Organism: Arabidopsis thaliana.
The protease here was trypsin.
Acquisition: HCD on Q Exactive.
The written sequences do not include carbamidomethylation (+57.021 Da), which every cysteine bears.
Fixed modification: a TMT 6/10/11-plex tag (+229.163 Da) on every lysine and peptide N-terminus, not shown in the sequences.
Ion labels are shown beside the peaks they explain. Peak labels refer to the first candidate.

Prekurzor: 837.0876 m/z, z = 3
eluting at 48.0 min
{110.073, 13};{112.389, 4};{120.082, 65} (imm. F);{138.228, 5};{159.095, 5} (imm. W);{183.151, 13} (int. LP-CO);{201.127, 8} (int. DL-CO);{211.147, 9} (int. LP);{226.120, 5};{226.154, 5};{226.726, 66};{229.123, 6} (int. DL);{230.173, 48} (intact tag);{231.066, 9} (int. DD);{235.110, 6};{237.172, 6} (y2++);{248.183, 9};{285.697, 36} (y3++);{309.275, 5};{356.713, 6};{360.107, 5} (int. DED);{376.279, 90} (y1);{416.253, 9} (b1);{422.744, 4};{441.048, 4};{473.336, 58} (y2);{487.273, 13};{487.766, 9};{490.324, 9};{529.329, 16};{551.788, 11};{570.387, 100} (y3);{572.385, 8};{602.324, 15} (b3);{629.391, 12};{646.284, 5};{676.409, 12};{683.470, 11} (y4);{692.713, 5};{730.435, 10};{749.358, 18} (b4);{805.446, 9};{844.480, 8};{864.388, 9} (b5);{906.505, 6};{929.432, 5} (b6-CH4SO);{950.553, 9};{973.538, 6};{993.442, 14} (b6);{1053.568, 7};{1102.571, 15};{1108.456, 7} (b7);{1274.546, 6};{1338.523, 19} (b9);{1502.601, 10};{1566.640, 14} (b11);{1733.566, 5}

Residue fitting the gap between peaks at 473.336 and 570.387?
Difference 97.051, in line with proline (P) (residue mass 97.053).

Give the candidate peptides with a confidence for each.
WGEM[Oxidation]DEDDDLDFLLPPK
How sure: 99%

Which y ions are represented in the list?
y1, y2, y3 and y4.

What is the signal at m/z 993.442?
Assignment for m/z 993.442: b6, i.e. the first 6 residues (WGEMDE), charge 1+.